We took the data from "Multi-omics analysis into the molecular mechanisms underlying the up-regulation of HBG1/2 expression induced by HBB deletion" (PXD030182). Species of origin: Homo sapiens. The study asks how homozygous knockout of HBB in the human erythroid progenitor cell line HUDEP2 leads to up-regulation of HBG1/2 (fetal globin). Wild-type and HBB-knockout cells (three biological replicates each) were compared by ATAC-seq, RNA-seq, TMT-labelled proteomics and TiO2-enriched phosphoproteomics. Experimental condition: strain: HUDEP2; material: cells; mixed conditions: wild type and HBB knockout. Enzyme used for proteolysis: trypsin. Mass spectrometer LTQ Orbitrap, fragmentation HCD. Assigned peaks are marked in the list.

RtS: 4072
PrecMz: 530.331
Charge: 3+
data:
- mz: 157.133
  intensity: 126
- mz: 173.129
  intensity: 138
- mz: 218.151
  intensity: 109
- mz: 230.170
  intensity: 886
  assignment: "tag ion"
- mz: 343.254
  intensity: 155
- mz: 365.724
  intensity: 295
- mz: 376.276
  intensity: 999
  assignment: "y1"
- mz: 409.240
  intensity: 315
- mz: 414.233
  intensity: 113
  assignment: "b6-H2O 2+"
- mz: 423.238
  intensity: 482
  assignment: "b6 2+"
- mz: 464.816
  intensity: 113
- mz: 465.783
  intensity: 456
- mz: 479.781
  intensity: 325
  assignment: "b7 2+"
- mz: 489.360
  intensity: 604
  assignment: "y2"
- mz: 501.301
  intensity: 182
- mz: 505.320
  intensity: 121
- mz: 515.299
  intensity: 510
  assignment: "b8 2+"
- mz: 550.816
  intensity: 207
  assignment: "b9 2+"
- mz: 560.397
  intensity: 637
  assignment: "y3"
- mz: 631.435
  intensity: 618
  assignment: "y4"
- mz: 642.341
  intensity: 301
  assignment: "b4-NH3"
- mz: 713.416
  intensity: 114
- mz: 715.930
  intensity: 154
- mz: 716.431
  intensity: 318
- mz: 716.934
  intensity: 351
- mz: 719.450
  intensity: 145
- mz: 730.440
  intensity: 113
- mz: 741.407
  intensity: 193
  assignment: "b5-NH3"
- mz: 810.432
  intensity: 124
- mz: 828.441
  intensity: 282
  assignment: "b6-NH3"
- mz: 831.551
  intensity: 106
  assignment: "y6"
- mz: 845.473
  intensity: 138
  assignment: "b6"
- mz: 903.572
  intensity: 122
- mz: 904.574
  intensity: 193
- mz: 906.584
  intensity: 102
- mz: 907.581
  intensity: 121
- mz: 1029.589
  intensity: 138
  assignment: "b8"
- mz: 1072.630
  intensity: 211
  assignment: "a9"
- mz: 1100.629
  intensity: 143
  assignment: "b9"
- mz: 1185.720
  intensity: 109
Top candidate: [TMT6plex]-ERSGVSLAALK[TMT6plex]
Probability correct: 99%
Modifications: a TMT 6/10/11-plex tag on the N-terminus and a TMT 6/10/11-plex tag on K11
Chemical formula: C64[13C]8H127N17[15N]2O20
Calculated monoisotopic mass: 1587.9714 Da
Intensity explained: 63%
Cleavages seen: 6 of 10
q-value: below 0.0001
Neutral mass: 1587.971 Da
Residues the ladder does not order: E1-V5